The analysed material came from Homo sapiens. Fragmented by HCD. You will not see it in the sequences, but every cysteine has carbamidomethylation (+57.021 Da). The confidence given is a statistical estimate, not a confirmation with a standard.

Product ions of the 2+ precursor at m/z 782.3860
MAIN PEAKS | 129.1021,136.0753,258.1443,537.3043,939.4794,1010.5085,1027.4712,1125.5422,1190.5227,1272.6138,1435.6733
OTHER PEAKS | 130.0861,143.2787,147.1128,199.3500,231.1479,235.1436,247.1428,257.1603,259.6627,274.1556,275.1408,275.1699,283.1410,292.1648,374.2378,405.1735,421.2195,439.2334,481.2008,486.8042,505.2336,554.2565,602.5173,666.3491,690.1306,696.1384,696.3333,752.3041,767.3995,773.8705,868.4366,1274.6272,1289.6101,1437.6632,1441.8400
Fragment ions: [(129.1021, "y1-H2O+"), (130.0861, "y1-NH3+"), (136.0753, "imm(Y)"), (147.1128, "y1+"), (257.1603, "y2-H2O+"), (258.1443, "y2-NH3+"), (274.1556, "b2-H2O+"), (275.1408, "b2-NH3+"), (275.1699, "y2+"), (292.1648, "b2+"), (374.2378, "y3+"), (405.1735, "FDAA internal"), (421.2195, "b3-H2O+"), (439.2334, "b3+"), (505.2336, "b9-H2O++"), (537.3043, "y4+"), (554.2565, "b4+"), (666.3491, "y5+"), (696.3333, "b6+"), (767.3995, "y6+"), (773.8705, "prec-NH3++"), (868.4366, "y7+"), (939.4794, "y8+"), (1010.5085, "y9+"), (1027.4712, "b9+"), (1125.5422, "y10+"), (1190.5227, "b10+"), (1272.6138, "y11+"), (1289.6101, "b11+"), (1435.6733, "y12+")]
Call: KYFDAATTEYVQK
Probability: 0.99
Molecular formula: C72H106N16O23; Error: -2.7 ppm; Share of listed intensity explained: 89%; Species: Homo sapiens; Observed mass: 1562.757 Da